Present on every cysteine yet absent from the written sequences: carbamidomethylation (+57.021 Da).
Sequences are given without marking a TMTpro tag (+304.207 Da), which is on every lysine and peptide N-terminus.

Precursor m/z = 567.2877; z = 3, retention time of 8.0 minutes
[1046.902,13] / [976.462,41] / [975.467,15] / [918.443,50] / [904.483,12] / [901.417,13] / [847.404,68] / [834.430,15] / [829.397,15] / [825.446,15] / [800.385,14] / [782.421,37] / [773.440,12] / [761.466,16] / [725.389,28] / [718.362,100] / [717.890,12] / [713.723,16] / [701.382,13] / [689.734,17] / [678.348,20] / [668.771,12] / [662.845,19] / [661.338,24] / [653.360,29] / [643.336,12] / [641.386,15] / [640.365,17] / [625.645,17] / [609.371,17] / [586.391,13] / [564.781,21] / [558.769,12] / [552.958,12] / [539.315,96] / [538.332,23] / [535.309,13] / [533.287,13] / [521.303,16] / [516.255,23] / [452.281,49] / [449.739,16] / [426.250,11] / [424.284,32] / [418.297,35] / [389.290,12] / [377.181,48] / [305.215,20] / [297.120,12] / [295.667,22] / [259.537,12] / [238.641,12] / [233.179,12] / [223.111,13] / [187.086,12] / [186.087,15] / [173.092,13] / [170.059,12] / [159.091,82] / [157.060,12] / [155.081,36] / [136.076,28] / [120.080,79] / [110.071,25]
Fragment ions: 223.111 y(2) +FG; 377.181 y(4) +PG; 533.287 y(5) +R; 661.338 y(6) +Q; 718.362 y(7) +G; 847.404 y(8) +E; 918.443 y(9) +A; 975.467 y(10) +G; 452.281 b(1) +F; 539.315 b(2) +S; 725.389 b(3) +W; 782.421 b(4) +G; 516.255 y(5)-NH3; 829.397 y(8)-H2O; 901.417 y(9)-NH3; 521.303 b(2)-H2O; 424.284 a(1); 155.081 internal-PG; 186.087 internal-GQ; 120.080 F immonium; 159.091 W immonium; 305.215 tag ion
Peptide call: FSWGAEGQRPGFG
Match confidence: confident
Calculated monoisotopic mass: 1698.8439 Da
Precursor mass error: -1.5 ppm
Intensity explained: 56%
Backbone bonds with an ion: 10 of 12
Observed mass: 1698.841 Da
Peptide ends: one end was not made by the enzyme

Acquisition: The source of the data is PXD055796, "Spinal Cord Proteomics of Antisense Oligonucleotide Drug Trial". The specimen is from Homo sapiens. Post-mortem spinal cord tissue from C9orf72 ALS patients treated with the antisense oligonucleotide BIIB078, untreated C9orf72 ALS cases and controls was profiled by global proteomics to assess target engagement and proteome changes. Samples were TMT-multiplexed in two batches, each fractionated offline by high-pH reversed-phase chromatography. Recorded for this sample: run type: fraction series; material: spinal cord tissue; extract: high-pH reversed-phase peptide fraction; fraction: 05. The sample was digested using trypsin. Mass spectrometer Orbitrap Astral, fragmentation HCD.